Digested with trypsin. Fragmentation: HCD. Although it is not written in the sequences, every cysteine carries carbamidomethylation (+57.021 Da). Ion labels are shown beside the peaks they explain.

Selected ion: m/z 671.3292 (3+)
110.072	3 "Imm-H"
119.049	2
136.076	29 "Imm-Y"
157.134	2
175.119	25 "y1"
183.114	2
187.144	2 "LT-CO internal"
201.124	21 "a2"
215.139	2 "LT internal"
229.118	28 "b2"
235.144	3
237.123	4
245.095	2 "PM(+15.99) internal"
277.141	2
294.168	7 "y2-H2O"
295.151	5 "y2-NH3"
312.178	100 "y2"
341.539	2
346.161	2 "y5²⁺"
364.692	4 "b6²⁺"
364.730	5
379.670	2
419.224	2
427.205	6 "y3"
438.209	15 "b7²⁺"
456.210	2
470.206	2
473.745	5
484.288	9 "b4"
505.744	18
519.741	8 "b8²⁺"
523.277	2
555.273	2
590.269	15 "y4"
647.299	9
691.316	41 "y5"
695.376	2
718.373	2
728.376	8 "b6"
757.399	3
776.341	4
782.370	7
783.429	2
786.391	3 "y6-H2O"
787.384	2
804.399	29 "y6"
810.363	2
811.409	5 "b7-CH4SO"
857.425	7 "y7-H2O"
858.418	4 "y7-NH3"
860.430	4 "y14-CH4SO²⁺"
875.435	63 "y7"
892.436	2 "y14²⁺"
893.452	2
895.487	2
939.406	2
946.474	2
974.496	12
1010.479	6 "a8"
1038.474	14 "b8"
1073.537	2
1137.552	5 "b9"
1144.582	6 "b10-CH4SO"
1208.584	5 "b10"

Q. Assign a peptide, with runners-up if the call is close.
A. VEVRPM(+15.99)M(+15.99)YVALTYDHR - secure

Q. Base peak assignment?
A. You are looking at y2 at m/z 312.178, which corresponds to the last 2 residues (HR), charge 1+.